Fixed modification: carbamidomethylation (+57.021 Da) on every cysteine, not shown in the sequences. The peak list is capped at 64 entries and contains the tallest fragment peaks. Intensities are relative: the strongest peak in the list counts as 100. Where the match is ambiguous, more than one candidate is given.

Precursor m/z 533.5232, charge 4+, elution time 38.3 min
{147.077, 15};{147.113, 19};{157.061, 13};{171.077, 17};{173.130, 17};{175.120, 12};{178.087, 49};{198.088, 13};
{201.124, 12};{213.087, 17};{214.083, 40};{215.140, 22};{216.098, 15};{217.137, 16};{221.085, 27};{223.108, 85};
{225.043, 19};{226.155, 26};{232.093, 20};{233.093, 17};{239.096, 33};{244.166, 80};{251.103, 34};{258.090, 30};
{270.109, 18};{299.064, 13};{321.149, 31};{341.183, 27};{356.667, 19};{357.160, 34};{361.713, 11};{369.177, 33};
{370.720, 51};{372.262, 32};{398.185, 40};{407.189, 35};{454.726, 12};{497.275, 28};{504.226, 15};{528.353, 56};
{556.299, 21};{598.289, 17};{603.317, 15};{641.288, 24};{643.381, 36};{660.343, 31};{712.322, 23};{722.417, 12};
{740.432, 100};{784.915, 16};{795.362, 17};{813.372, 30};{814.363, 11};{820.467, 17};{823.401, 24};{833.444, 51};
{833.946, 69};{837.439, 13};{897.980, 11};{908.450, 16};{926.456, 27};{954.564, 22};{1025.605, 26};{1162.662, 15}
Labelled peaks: y1 +K 147.11 | y2 +P 244.17 | y3 +K 372.26 | y5 +GV 528.35 | y6 +D 643.38 | y7 +P 740.43 | y7^2 370.72 | y9 +TL 954.56 | y10 +A 1025.61 | y11 +H 1162.66 | y14^2 +CVF 784.92 | y15^2 +P 833.44 | b2 +YS 251.10 | y2-18 226.16 | y7-18 722.42 | y7-18^2 361.71 | b2-18 233.09 | a2 223.11 | int(SGA-18) 198.09 | int(SSG-18) 214.08 | int(SGA) 216.10 | int(SSG) 232.09 | int(PDG) 270.11 | int(PCV) 357.16 | int(PDGV) 369.18 | int(PDGVK) 497.28 | int(PCVF) 504.23 | int(PCVFH) 641.29 | int(PCVFHA) 712.32 | y15^2 M+1 833.95
Top candidate: YSSGAPCVFHATLPDGVKPK - very high, 99%
PTMs: only the fixed ones
Chemical formula: C96H147N25O28S
Calculated monoisotopic mass: 2130.0568 Da
Precursor mass error: +3.2 ppm
Bond coverage: 12 of 19
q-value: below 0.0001
Protein: tetrahydrofolate synthase (FUG_LOCUS541947, A0A4E9EKS4)
Organism: Gibberella zeae

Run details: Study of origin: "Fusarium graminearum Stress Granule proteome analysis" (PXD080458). Organism of origin: Fusarium graminearum. Experimental condition: extract: stress granule-enriched fraction. Proteolysis: trypsin. The instrument was Q Exactive.